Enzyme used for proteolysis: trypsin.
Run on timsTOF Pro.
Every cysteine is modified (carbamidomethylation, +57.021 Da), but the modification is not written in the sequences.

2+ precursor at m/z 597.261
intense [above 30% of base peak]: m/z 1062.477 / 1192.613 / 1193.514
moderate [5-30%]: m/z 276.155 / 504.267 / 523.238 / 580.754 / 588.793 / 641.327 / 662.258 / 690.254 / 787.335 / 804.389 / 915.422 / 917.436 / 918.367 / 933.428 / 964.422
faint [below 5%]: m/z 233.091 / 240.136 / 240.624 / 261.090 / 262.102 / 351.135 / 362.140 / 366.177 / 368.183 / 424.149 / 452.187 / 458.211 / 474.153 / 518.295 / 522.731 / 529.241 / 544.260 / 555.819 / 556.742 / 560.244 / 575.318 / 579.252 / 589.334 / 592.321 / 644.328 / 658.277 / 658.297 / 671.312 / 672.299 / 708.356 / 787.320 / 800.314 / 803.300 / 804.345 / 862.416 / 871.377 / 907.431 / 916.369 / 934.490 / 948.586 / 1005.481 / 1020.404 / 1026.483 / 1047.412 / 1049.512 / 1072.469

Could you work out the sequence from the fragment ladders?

Since the precursor at m/z 597.261 has charge 2+, its neutral mass is 1192.507 Da.

y-ion series, C-terminus onward, starting at 19.018 (water plus a proton):
y2 276.155: +257.137 = a mass that would fit E + K, or R + T
y4 504.267: +228.112 = a mass that would fit D + L/I, or E + V, or M + P
y5 641.327: +137.060 = H
y6 804.389: +163.062 = Y
y7 933.428: +129.039 = E
y8 1062.477: +129.049 = E
Difference between MH+ and the last y ion: 131.04 = M

With a proton (1.007) as the starting point, the b ladder from the N-terminus reads:
b2 261.090: +260.083 = a mass that would fit E + M
b? 690.254: +429.164 = an unresolved gap
b? 918.367: +228.113 = a mass that would fit D + L/I, or E + V, or M + P
b? 1047.412: +129.045 = E
Final b -> MH+ less water: 128.09 = K

The steps fix MEEYH{228.113}EK, where a mass stands for residues that they leave open.

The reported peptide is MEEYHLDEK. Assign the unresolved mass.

228.113: LD, 228.111 by calculation
The whole peptide comes to 1192.507 Da, against 1192.507 measured.

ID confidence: secure
Peak identities:
ion	m/z
y2	276.155
y4	504.267
y5	641.327
y6	804.389
y7	933.428
y8	1062.477
b2	261.090
b5	690.254
b7	918.367
b8	1047.412
y7-H2O	915.422
y7-H2O(2+)	458.211
y8-H2O(2+)	522.731
a3	362.140
a5	662.258
precursor	1193.514
internal HLD	366.177
internal YHLD	529.241